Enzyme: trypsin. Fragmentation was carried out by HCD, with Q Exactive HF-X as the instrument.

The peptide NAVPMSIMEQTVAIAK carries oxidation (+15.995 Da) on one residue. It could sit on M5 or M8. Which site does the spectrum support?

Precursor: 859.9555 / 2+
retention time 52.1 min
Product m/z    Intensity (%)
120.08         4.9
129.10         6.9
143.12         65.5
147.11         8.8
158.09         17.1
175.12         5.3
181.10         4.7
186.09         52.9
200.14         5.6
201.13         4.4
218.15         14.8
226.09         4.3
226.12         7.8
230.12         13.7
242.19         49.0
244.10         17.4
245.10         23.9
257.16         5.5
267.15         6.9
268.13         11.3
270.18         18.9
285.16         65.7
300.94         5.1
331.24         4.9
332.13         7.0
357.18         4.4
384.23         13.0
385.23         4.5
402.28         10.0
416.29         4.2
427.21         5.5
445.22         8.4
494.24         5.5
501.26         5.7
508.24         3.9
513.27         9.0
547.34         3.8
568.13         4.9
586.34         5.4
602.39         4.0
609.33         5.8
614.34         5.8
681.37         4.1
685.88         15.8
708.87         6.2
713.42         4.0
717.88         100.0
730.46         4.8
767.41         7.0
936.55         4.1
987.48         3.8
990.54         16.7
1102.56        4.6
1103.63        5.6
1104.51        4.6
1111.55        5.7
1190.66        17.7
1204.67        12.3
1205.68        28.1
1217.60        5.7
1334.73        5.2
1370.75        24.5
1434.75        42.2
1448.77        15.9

M5 bears the modification, and the peptide is NAVPM(+15.99)SIMEQTVAIAK. It is M5, and not M8, that fits y9 at 990.54, y10 at 1103.63 and y11 at 1190.66.

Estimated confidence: 0.99
Assigned peaks:
y1-H2O: 129.10
y1: 147.11
a2: 158.09
b2: 186.09
y2-H2O: 200.14
y2-NH3: 201.13
y2: 218.15
int. QT: 230.12
int. PM(+15.99): 245.10
a3: 257.16
b3-H2O: 267.15
b3-NH3: 268.13
b3: 285.16
y3: 331.24
int. PM(+15.99)S: 332.13
y4: 402.28
int. PM(+15.99)SI: 445.22
y6: 602.39
y13-CH4SO^2+: 685.88
y13-H2O^2+: 708.87
y13^2+: 717.88
y7: 730.46
y14^2+: 767.41
y9: 990.54
y10: 1103.63
y11: 1190.66
y13-CH4SO: 1370.75
y13: 1434.75